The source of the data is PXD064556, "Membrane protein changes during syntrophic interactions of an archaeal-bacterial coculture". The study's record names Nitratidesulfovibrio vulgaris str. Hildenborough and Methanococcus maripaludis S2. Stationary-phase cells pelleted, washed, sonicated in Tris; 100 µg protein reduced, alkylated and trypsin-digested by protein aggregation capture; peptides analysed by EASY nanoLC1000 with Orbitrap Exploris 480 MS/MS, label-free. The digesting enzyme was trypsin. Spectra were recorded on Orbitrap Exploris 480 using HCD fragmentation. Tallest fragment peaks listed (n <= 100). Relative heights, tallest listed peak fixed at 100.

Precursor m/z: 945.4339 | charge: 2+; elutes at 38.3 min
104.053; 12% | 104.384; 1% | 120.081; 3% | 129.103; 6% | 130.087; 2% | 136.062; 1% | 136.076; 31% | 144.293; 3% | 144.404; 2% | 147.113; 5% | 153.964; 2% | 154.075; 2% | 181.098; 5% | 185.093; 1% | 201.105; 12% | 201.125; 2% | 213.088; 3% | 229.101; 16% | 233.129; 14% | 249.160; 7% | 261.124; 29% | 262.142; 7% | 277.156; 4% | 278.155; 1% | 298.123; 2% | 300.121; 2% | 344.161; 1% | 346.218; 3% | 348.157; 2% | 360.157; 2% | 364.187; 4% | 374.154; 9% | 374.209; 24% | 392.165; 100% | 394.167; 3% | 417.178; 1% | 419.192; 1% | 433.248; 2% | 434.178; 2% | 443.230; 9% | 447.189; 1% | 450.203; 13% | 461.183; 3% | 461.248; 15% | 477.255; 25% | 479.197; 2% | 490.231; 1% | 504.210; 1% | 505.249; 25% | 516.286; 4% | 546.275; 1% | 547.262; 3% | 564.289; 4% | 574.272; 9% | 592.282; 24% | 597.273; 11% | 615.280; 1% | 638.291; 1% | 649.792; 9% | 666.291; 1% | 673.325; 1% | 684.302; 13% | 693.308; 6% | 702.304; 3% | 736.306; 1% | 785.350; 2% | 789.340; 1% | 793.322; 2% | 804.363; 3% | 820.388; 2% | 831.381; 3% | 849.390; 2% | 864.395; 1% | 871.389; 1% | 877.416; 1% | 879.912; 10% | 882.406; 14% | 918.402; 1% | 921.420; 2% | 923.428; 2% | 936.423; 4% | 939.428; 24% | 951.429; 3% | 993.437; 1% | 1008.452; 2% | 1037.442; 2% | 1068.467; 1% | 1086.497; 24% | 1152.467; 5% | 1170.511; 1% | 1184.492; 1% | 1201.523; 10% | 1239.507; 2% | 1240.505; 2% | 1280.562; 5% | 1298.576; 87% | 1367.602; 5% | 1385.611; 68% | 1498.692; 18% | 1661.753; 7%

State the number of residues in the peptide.
Length: 17 residues.

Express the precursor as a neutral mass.
A neutral mass of 1888.853 Da follows from (m/z − 1.00728) × 2.

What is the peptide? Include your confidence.
  MPYISPDFGPTSFGMDK - confident

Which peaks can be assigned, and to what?
147.11 y1
262.14 y2
450.20 y4
597.27 y5
684.30 y6
785.35 y7
882.41 y8
939.43 y9
1086.50 y10
1201.52 y11
1298.58 y12
649.79 y12++
1385.61 y13
693.31 y13++
1498.69 y14
1661.75 y15
831.38 y15++
879.91 y16++
229.10 b2
392.17 b3
505.25 b4
592.28 b5
804.36 b7
951.43 b8
1008.45 b9
129.10 y1-H2O
130.09 y1-NH3
666.29 y6-H2O
864.40 y8-H2O
921.42 y9-H2O
1184.49 y11-NH3
1280.56 y12-H2O
1367.60 y13-H2O
871.39 y16-NH3++
374.15 b3-H2O
574.27 b5-H2O
201.11 a2
477.26 a4
564.29 a5
936.42 p-H2O++
185.09 internal SP
201.13 internal IS
213.09 internal PD
233.13 internal PY-CO
249.16 internal YI-CO
261.12 internal PY
277.16 internal YI
300.12 internal SPD
360.16 internal PDF
364.19 internal YIS
374.21 internal PYI
417.18 internal PDFG
447.19 internal SPDF
490.23 internal PTSFG
615.28 internal PDFGPT
673.33 internal PYISPD
104.05 Imm-M
120.08 Imm-F
136.08 Imm-Y